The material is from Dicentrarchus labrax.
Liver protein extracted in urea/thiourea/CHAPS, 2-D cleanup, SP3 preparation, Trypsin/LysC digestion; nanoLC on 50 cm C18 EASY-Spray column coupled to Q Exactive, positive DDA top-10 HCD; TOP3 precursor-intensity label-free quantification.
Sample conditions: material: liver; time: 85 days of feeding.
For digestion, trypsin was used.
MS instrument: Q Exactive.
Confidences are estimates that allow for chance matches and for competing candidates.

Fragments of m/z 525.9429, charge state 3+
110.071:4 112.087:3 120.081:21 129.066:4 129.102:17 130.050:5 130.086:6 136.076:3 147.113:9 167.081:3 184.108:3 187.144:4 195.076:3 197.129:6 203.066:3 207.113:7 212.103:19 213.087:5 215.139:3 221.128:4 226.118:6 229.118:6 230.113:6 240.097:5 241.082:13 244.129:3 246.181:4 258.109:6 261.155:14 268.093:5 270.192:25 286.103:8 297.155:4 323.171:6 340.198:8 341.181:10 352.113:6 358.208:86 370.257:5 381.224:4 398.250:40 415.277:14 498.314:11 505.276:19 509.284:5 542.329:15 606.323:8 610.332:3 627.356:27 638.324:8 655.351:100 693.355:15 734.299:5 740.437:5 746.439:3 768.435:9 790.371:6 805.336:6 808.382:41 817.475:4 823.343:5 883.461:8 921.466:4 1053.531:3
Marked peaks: 147.113 is y1 +K | 261.155 is y2 +N | 358.208 is y3 +P | 505.276 is y4 +F | 606.323 is y5 +T | 693.355 is y6 +S | 808.382 is y7 +D | 921.466 is y8 +I | 270.192 is b2 +RL | 398.250 is b3 +Q | 655.351 is b5 +QE | 768.435 is b6 +I | 883.461 is b7 +D | 129.102 is y1-H2O | 130.086 is y1-NH3 | 244.129 is y2-NH3 | 340.198 is y3-H2O | 341.181 is y3-NH3 | 790.371 is y7-H2O | 381.224 is b3-NH3 | 509.284 is b4-NH3 | 638.324 is b5-NH3 | 1053.531 is b9-H2O | 370.257 is a3 | 627.356 is a5 | 740.437 is a6 | 184.108 is int PN-CO | 203.066 is int DS | 212.103 is int PN | 229.118 is int ID | 230.113 is int QE-CO | 240.097 is int QE-H2O | 258.109 is int QE | 112.087 is imm(R-NH3) | 120.081 is imm(F)
Assignment: RLQQEIDSTFPNK
Chance of being right: 0.99
Modified residues: none; Calculated mass: 1574.8053 Da; Bond coverage: 10 of 12; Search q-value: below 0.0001; Observed mass: 1574.807 Da; Stretches of unproven order: R1-L2, Q4-E5